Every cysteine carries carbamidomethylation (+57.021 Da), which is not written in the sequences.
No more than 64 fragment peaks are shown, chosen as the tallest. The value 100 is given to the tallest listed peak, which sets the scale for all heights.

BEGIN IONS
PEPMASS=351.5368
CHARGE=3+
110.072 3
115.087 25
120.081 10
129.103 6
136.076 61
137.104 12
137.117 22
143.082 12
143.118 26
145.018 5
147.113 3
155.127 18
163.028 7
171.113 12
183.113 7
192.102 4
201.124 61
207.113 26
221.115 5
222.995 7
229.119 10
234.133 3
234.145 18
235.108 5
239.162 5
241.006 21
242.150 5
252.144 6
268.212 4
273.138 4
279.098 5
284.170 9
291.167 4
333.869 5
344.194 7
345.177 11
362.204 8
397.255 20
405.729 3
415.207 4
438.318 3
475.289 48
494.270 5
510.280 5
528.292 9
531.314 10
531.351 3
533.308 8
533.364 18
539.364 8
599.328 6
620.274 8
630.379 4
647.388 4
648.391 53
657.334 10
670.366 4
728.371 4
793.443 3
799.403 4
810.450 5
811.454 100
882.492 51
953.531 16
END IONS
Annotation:
155.127	y_1+ +K[Label:13C(6)15N(2)]
284.170	y_2+ +E
397.255	y_3+ +L
533.364	y_4+ +K[Label:13C(6)15N(2)]
648.391	y_5+ +D
811.454	y_6+ +Y
882.492	y_7+ +A
953.531	y_8+ +A
171.113	b_2+ +VA
242.150	b_3+ +A
137.117	y_1-H2O+
630.379	y_5-H2O+
793.443	y_6-H2O+
143.118	a_2+
115.087	int AA-CO
143.082	int AA
207.113	int AY-CO
235.108	int AY
252.144	int DK[Label:13C(6)15N(2)]
279.098	int YD
415.207	int YDK[Label:13C(6)15N(2)]
494.270	int DK[Label:13C(6)15N(2)]LE
528.292	int YDK[Label:13C(6)15N(2)]L
136.076	Y immonium
Best match: VAAYDK[Label:13C(6)15N(2)]LEK[Label:13C(6)15N(2)]
Confidence: 0.99
Modifications: a heavy SILAC label on K6 and a heavy SILAC label on K9; Precursor mass error: +0.1 ppm; Share of listed intensity explained: 59%; Bonds covered: 8 of 8; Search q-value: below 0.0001; Protein's organism: Homo sapiens; Observed mass: 1051.589 Da

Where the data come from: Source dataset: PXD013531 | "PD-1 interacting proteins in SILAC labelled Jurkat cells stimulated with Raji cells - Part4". Sample origin: Homo sapiens. Digestion enzyme: trypsin. For these measurements the instrument was Orbitrap Fusion Lumos. The peak lists were processed by MaxQuant, which moves fragments of known charge to their 1+ m/z.